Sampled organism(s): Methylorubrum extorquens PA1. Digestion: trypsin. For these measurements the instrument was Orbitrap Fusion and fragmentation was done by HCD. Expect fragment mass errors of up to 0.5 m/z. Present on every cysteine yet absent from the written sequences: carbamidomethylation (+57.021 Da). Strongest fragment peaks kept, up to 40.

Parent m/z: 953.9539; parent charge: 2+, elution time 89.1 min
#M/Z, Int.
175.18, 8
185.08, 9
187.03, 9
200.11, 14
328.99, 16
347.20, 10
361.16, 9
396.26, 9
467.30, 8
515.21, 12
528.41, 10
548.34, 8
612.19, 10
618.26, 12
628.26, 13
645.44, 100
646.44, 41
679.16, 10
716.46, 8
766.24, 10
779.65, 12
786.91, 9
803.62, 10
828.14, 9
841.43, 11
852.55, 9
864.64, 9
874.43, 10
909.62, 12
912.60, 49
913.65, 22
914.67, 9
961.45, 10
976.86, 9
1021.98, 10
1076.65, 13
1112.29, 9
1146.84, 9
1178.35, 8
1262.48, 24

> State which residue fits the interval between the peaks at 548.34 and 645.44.
The distance between the peaks is 97.10, which fits the residue mass of proline (P), 97.05.

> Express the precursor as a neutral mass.
In daltons, 1905.893, from (m/z − 1.00728) × 2.

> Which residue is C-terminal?
R (arginine).

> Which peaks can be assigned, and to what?
175.18 [y1] | 548.34 [y4] | 645.44 [y5] | 912.60 [y8] | 1146.84 [y10] | 716.46 [y13(2+)] | 187.03 [b2] | 347.20 [b3] | 1262.48 [b12] | 515.21 [b5-18] | 628.26 [b6-18] | 618.26 [a6] | 646.44 [y5 isotope] | 913.65 [y8 isotope]

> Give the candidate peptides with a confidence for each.
EGCEGIDSFPGLPPYLR
How sure: 0.99

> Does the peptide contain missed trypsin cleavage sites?
No.

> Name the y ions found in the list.
y1, y4, y5, y8, y10 and y13.